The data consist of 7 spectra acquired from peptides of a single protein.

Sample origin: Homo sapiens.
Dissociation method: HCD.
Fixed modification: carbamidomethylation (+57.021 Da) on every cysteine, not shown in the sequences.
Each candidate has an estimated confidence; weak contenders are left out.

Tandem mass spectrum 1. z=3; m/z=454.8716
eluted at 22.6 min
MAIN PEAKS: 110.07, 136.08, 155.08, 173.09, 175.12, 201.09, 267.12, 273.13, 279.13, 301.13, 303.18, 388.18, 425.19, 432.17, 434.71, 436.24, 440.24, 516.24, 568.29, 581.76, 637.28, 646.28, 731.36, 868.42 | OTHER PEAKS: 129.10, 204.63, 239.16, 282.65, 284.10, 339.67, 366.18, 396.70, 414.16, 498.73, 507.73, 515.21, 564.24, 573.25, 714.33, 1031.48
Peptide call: AEMYHYQHQR
Match confidence: 99%
Assigned peaks: {"imm(H)": 110.07, "imm(Y)": 136.08, "a_2": 173.09, "y_1": 175.12, "b_2": 201.09, "internal YH-CO": 273.13, "internal YH": 301.13, "y_2": 303.18, "y_5++": 366.18, "y_8+++": 388.18, "internal MYH": 432.17, "y_6++": 434.71, "y_3": 440.24, "y_7-NH3++": 507.73, "y_7++": 516.24, "y_4": 568.29, "y_8-NH3++": 573.25, "y_8++": 581.76, "y_9-H2O++": 637.28, "y_9++": 646.28, "y_5-NH3": 714.33, "y_5": 731.36, "y_6": 868.42, "y_7": 1031.48}

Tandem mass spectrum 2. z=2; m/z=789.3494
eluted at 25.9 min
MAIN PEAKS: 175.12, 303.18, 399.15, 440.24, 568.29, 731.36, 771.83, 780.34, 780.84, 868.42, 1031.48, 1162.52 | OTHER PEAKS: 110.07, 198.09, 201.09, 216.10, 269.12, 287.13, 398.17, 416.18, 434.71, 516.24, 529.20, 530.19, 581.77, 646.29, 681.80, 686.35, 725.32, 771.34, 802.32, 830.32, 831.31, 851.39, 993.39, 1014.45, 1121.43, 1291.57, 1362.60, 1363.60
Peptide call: QSAEMYHYQHQR
Match confidence: 99%
Assigned peaks: {"imm(H)": 110.07, "y_1": 175.12, "b_2-H2O": 198.09, "internal AE": 201.09, "b_2": 216.10, "b_3-H2O": 269.12, "b_3": 287.13, "y_2": 303.18, "b_4-H2O": 398.17, "b_4-NH3": 399.15, "b_4": 416.18, "y_6++": 434.71, "y_3": 440.24, "y_7++": 516.24, "b_5-H2O": 529.20, "b_5-NH3": 530.19, "y_4": 568.29, "y_8++": 581.77, "y_9++": 646.29, "y_10++": 681.80, "y_11++": 725.32, "y_5": 731.36, "precursor-H2O++": 780.34, "precursor-NH3++": 780.84, "b_7-NH3": 830.32, "y_6-NH3": 851.39, "y_6": 868.42, "y_7-NH3": 1014.45, "y_7": 1031.48, "b_9-NH3": 1121.43, "y_8": 1162.52, "y_9": 1291.57, "y_10": 1362.60, "y_10 isotope": 1363.60}

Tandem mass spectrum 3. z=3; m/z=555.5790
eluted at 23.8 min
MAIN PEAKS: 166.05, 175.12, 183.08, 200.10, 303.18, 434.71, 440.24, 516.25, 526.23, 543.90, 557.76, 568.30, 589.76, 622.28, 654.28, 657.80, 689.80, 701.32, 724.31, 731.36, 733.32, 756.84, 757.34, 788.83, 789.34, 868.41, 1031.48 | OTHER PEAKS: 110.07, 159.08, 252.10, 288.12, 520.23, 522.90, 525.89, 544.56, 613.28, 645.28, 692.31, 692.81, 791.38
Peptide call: AQSAEM[Oxidation]YHYQHQR
Match confidence: 99%
Assigned peaks: {"imm(H)": 110.07, "internal SA": 159.08, "y_1": 175.12, "b_2-NH3": 183.08, "b_2": 200.10, "internal SAE": 288.12, "y_2": 303.18, "y_6++": 434.71, "y_3": 440.24, "y_7++": 516.25, "y_8-CH4SO++": 557.76, "y_4": 568.30, "y_8++": 589.76, "y_9-CH4SO++": 622.28, "y_9-H2O++": 645.28, "y_9++": 654.28, "y_10-CH4SO++": 657.80, "y_10++": 689.80, "y_11-CH4SO++": 701.32, "y_11-H2O++": 724.31, "y_5": 731.36, "y_11++": 733.32, "y_12-NH3++": 788.83, "y_12-NH3++ isotope": 789.34, "y_6": 868.41, "y_7": 1031.48}

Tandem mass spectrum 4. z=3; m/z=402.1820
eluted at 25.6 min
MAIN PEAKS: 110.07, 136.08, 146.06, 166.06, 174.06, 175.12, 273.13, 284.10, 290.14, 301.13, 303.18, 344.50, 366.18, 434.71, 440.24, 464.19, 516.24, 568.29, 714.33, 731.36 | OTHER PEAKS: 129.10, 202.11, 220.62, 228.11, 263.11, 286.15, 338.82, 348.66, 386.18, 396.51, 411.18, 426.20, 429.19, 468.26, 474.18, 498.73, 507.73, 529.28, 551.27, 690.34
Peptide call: [Acetyl]-MYHYQHQR
Match confidence: 99%
Assigned peaks: {"imm(H)": 110.07, "imm(Y)": 136.08, "a_1": 146.06, "b_1": 174.06, "y_1": 175.12, "y_3++": 220.62, "internal YH-CO": 273.13, "y_2-NH3": 286.15, "y_6+++": 290.14, "internal YH": 301.13, "y_2": 303.18, "y_7+++": 344.50, "y_5++": 366.18, "precursor-NH3+++": 396.51, "y_6-NH3++": 426.20, "internal HYQ": 429.19, "y_6++": 434.71, "y_3": 440.24, "internal YHY": 464.19, "b_3": 474.18, "y_7-NH3++": 507.73, "y_7++": 516.24, "y_4-NH3": 551.27, "y_4": 568.29, "y_5-NH3": 714.33, "y_5": 731.36}

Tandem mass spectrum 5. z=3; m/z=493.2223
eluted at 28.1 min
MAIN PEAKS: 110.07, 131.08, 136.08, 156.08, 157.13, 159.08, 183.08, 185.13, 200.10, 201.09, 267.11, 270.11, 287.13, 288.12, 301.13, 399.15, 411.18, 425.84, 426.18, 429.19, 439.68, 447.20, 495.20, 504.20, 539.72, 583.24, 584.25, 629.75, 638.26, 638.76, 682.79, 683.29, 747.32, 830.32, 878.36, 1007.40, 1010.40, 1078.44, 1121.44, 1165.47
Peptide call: LAQSAEMYHYQH
Match confidence: 99%
Assigned peaks: {"imm(H)": 110.07, "internal SA-CO": 131.08, "imm(Y)": 136.08, "y_1": 156.08, "a_2": 157.13, "internal SA": 159.08, "internal AE-H2O": 183.08, "b_2": 185.13, "internal AQ": 200.10, "internal AE": 201.09, "y_2-NH3": 267.11, "internal SAE-H2O": 270.11, "internal AQS": 287.13, "internal SAE": 288.12, "internal YH": 301.13, "y_3-H2O": 429.19, "y_6++": 439.68, "y_3": 447.20, "y_7-H2O++": 495.20, "y_7++": 504.20, "y_8++": 539.72, "y_9++": 583.24, "y_4": 584.25, "y_10-H2O++": 638.26, "y_10-NH3++": 638.76, "y_11++": 682.79, "y_5": 747.32, "y_6": 878.36, "y_7": 1007.40, "y_8": 1078.44, "y_9": 1165.47}

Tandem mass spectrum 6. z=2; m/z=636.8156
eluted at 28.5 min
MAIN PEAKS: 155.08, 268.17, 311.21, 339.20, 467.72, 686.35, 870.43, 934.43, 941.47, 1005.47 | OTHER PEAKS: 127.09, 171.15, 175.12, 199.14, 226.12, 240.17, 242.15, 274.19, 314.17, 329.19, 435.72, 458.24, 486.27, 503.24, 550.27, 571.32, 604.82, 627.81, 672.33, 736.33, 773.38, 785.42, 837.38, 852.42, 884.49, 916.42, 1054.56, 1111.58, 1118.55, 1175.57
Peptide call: PGLAPTGEM[Oxidation]EVR
Match confidence: 99%
Assigned peaks: {"a_2": 127.09, "b_2": 155.08, "y_1": 175.12, "a_3": 240.17, "internal GLA": 242.15, "b_3": 268.17, "y_2": 274.19, "a_4": 311.21, "b_4": 339.20, "y_8-CH4SO++": 435.72, "y_8++": 467.72, "y_4-CH4SO": 486.27, "y_9++": 503.24, "y_4": 550.27, "precursor-CH4SO++": 604.82, "precursor-H2O++": 627.81, "y_6-CH4SO": 672.33, "y_6": 736.33, "y_7-CH4SO": 773.38, "y_7": 837.38, "y_8-CH4SO": 870.43, "y_8-H2O": 916.42, "y_8": 934.43, "y_9-CH4SO": 941.47, "y_9": 1005.47, "y_10-CH4SO": 1054.56, "y_11-CH4SO": 1111.58, "y_10": 1118.55, "y_11": 1175.57}

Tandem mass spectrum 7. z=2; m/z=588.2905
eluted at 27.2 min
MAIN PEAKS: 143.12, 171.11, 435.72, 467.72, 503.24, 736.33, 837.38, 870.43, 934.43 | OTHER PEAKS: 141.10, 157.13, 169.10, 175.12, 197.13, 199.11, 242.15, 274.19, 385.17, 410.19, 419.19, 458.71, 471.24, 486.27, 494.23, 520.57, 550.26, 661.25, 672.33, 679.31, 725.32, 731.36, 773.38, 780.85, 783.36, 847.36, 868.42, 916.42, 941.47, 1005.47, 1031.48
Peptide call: GLAPTGEM[Oxidation]EVR
Match confidence: 99%
Assigned peaks: {"internal AP-CO": 141.10, "a_2": 143.12, "internal AP": 169.10, "b_2": 171.11, "y_1": 175.12, "internal PT": 199.11, "b_3": 242.15, "y_2": 274.19, "internal PTGE": 385.17, "y_7-H2O++": 410.19, "y_7++": 419.19, "y_8-CH4SO++": 435.72, "y_8-H2O++": 458.71, "y_8++": 467.72, "y_9-CH4SO++": 471.24, "y_4-CH4SO": 486.27, "y_9-H2O++": 494.23, "y_9++": 503.24, "y_4": 550.26, "internal PTGEM[Oxidation]E": 661.25, "y_6-CH4SO": 672.33, "y_5": 679.31, "y_6": 736.33, "y_7-CH4SO": 773.38, "y_7": 837.38, "y_8-CH4SO": 870.43, "y_8-H2O": 916.42, "y_8": 934.43, "y_9-CH4SO": 941.47, "y_9": 1005.47}

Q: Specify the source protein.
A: Neural proliferation differentiation and control protein 1 (NPDC1, Q9NQX5).

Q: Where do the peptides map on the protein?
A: LAQSAEMYHYQH (242-253), AQSAEMYHYQHQR (243-255), QSAEMYHYQHQR (244-255), AEMYHYQHQR (246-255), MYHYQHQR (248-255), PGLAPTGEMEVR (291-302), GLAPTGEMEVR (292-302).

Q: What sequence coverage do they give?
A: Coverage = 26/325 residues = 8%.